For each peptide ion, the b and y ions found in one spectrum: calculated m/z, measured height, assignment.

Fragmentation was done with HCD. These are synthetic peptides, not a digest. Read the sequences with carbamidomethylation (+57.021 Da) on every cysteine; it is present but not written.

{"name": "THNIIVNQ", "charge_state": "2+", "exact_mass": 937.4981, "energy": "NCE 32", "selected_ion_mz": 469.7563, "peakList": [[147.076, 41, "y1"], [239.114, 45, "b2"], [261.119, 30, "y2"], [290.166, 2, "b5++"], [353.157, 50, "b3"], [360.188, 2, "y3"], [466.241, 100, "b4"], [579.325, 51, "b5"], [678.393, 15, "b6"], [792.436, 3, "b7"]]}

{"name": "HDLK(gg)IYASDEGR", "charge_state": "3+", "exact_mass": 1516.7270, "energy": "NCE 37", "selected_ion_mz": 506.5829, "peakList": [[175.119, 14, "y1"], [232.140, 30, "y2"], [253.093, 51, "b2"], [304.661, 7, "b4++"], [361.183, 76, "y3"], [366.177, 26, "b3"], [476.210, 19, "y4"], [563.242, 84, "y5"], [608.315, 34, "b4"], [634.279, 100, "y6"], [721.399, 12, "b5"], [797.342, 59, "y7"], [910.427, 10, "y8"]]}

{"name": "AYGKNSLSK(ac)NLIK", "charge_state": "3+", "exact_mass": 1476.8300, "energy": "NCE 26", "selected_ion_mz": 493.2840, "peakList": [[147.113, 9, "y1"], [235.108, 12, "b2"], [260.197, 4, "y2"], [372.734, 6, "y6++"], [373.281, 2, "y3"], [553.285, 3, "b10++"], [593.861, 4, "y10++"], [609.828, 3, "b11++"], [621.299, 15, "b6"], [622.372, 100, "y11++"], [657.429, 12, "y5"], [703.904, 35, "y12++"], [734.383, 4, "b7"], [744.461, 56, "y6"], [857.545, 4, "y7"], [944.578, 8, "y8"], [1058.620, 11, "y9"]]}

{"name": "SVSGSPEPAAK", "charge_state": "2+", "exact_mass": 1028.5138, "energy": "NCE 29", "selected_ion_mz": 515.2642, "peakList": [[147.113, 1, "y1"], [187.108, 38, "b2"], [218.150, 1, "y2"], [274.140, 6, "b3"], [306.671, 5, "y6++"], [331.161, 1, "b4"], [350.187, 4, "y7++"], [386.240, 15, "y4"], [418.193, 3, "b5"], [422.214, 2, "y9++"], [515.282, 2, "y5"], [612.335, 34, "y6"], [699.367, 7, "y7"], [756.389, 16, "y8"], [843.421, 100, "y9"]]}

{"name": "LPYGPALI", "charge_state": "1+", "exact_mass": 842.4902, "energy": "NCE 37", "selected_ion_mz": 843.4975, "peakList": [[211.144, 82, "b2"], [245.186, 100, "y2"], [374.207, 18, "b3"], [413.276, 83, "y4"], [431.229, 55, "b4"], [470.297, 25, "y5"], [599.319, 64, "b6"], [712.403, 16, "b7"], [730.413, 43, "y7"]]}

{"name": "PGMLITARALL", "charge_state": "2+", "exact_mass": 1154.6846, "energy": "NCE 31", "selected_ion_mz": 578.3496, "peakList": [[132.102, 2, "y1"], [155.081, 52, "b2"], [245.186, 3, "y2"], [286.122, 77, "b3"], [399.206, 57, "b4"], [420.742, 6, "b8++"], [456.260, 24, "b9++"], [472.324, 7, "y4"], [501.312, 2, "y9++"], [512.290, 15, "b5"], [512.802, 16, "b10++"], [543.361, 17, "y5"], [613.338, 3, "b6"], [644.409, 96, "y6"], [684.375, 3, "b7"], [757.493, 100, "y7"], [870.577, 52, "y8"], [911.513, 8, "b9"], [1001.618, 21, "y9"], [1024.597, 3, "b10"], [1058.639, 41, "y10"]]}

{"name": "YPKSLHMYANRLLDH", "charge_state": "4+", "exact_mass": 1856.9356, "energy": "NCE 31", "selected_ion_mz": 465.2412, "peakList": [[156.077, 57, "y1"], [261.123, 8, "b2"], [271.104, 17, "y2"], [295.171, 1, "b5++"], [327.190, 6, "y5++"], [363.700, 12, "b6++"], [378.190, 1, "y9+++"], [384.188, 4, "y3"], [419.730, 10, "y7++"], [423.877, 18, "y10+++"], [429.221, 6, "b7++"], [461.571, 3, "y11+++"], [476.250, 2, "b4"], [490.582, 16, "y12+++"], [492.259, 3, "b12+++"], [497.272, 3, "y4"], [501.262, 36, "y8++"], [533.280, 41, "y13+++"], [565.631, 100, "y14+++"], [566.782, 41, "y9++"], [568.296, 9, "b14+++"], [589.334, 2, "b5"], [603.292, 1, "b10++"], [635.311, 19, "y10++"], [691.854, 5, "y11++"], [735.370, 34, "y12++"], [767.416, 3, "y6"], [799.417, 10, "y13++"], [838.453, 6, "y7"], [1001.516, 7, "y8"], [1132.557, 5, "y9"]]}

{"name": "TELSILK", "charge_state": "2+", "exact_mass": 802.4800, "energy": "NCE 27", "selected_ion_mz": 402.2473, "peakList": [[147.113, 12, "y1"], [231.098, 49, "b2"], [260.197, 24, "y2"], [344.182, 2, "b3"], [373.281, 7, "y3"], [431.214, 2, "b4"], [460.313, 28, "y4"], [573.397, 100, "y5"], [702.440, 26, "y6"]]}

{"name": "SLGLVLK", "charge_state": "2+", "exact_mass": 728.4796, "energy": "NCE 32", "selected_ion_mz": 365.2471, "peakList": [[147.113, 42, "y1"], [201.123, 23, "b2"], [258.145, 8, "b3"], [260.197, 80, "y2"], [321.731, 2, "y6++"], [359.265, 24, "y3"], [472.349, 6, "y4"], [529.371, 100, "y5"], [642.455, 5, "y6"]]}

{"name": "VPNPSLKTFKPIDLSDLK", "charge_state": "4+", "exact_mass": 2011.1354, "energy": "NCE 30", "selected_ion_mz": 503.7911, "peakList": [[147.113, 36, "y1"], [197.128, 43, "b2"], [231.632, 3, "y4++"], [260.197, 100, "y2"], [288.174, 6, "y5++"], [368.721, 4, "b7++"], [375.224, 10, "y3"], [450.755, 39, "y8++"], [462.256, 54, "y4"], [514.803, 12, "y9++"], [556.827, 3, "b10++"], [567.998, 7, "y15+++"], [575.340, 31, "y5"], [588.337, 6, "y10++"], [606.012, 71, "y16+++"], [638.363, 66, "y17+++"], [638.861, 24, "y11++"], [690.367, 36, "y6"], [719.409, 10, "b13++"], [803.451, 9, "y7"], [851.493, 8, "y15++"], [900.504, 72, "y8"], [908.514, 13, "y16++"], [1028.599, 4, "y9"]]}

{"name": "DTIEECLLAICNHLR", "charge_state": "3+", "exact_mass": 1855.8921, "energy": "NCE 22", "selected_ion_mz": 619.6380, "peakList": [[217.082, 15, "b2"], [330.166, 4, "b3"], [442.232, 5, "y7++"], [459.209, 4, "b4"], [498.774, 3, "y8++"], [555.316, 3, "y9++"], [588.251, 1, "b5"], [635.331, 16, "y10++"], [699.336, 4, "y5"], [699.853, 39, "y11++"], [764.374, 100, "y12++"], [812.420, 3, "y6"], [820.916, 63, "y13++"], [883.457, 3, "y7"], [996.541, 2, "y8"]]}